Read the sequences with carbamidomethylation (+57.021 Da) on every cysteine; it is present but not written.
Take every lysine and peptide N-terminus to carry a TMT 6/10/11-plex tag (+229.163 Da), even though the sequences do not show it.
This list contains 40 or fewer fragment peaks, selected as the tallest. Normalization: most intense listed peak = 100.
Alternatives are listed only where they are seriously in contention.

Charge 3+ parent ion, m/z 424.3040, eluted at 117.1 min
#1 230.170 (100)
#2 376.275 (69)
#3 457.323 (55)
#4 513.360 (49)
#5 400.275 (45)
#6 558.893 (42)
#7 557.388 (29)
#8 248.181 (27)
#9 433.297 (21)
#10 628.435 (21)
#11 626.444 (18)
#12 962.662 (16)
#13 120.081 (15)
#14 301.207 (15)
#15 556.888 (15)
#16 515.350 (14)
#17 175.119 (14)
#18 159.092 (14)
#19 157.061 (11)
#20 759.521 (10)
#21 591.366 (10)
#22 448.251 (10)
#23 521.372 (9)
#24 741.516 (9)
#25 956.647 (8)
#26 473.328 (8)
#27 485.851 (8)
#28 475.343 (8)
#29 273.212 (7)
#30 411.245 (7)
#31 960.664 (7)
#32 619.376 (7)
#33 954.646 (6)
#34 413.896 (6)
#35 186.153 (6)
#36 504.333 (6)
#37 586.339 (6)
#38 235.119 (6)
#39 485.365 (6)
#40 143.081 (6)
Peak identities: 376.275 [y1 +K]; 485.851 [y6 2+]; 301.207 [b1 +A]; 400.275 [b2 +V]; 513.360 [b3 +I]; 626.444 [b4 +I]; 515.350 [y2-NH3]; 628.435 [y3-NH3]; 741.516 [y4-NH3]; 273.212 [a1]; 485.365 [a3]; 230.170 [tag ion]
Possible sequences: {"AVIILRK": "75%", "AVILLRK": "20%"}
The I/L forms fit the peaks equally well.

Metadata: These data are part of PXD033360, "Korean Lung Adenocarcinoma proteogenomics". Organism: Homo sapiens. The sample: material: lung tissue; clinical group: never-smoker lung adenocarcinoma without EGFR or ALK alteration; extract: tryptic peptides, high-pH reversed-phase fraction, global proteome; fraction: 10. Digestion of the proteins employed trypsin. Instrument: Q Exactive; fragmentation: HCD.